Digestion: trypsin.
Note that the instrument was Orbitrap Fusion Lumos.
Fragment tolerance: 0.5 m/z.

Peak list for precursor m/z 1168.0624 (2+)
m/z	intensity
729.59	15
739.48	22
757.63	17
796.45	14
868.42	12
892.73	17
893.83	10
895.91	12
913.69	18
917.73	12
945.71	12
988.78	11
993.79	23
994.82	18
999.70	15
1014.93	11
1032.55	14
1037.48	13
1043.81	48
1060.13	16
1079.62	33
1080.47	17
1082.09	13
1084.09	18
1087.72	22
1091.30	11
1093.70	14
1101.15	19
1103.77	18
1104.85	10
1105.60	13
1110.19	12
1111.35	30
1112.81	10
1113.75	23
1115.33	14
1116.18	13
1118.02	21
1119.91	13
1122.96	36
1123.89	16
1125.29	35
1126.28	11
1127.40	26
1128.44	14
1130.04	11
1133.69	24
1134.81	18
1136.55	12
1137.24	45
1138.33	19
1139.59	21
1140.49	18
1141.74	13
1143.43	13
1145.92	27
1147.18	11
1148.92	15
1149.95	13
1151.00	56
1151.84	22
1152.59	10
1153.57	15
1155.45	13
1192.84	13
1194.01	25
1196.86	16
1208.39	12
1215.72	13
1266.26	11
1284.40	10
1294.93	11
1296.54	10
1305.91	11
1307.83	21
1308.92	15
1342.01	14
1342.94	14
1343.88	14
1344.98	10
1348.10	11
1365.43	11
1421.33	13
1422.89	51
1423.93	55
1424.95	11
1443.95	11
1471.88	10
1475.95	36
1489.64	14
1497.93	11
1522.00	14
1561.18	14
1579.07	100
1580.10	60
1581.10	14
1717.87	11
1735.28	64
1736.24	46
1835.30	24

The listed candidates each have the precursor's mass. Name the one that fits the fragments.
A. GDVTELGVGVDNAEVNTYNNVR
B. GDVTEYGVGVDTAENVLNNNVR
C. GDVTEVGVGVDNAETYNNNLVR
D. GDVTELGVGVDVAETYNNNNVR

C, i.e. GDVTEVGVGVDNAETYNNNLVR.

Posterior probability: 99%
Peaks accounted for:
- y6 or a8, 729.59
- b8, 757.63
- y16^2, 868.42
- y7, 892.73
- y7 M+1, 893.83
- b10-H2O, 895.91
- b10, 913.69
- y8, 993.79
- y8 M+1, 994.82
- y9, 1122.96
- y9 M+1, 1123.89
- y10, 1194.01
- b13-NH3, 1196.86
- y11, 1307.83
- y11 M+1, 1308.92
- y12, 1422.89
- y12 M+1, 1423.93
- b15, 1443.95
- y13, 1522.00
- y14, 1579.07
- y14 M+1, 1580.10
- y16, 1735.28
- y16 M+1, 1736.24
- b18, 1835.30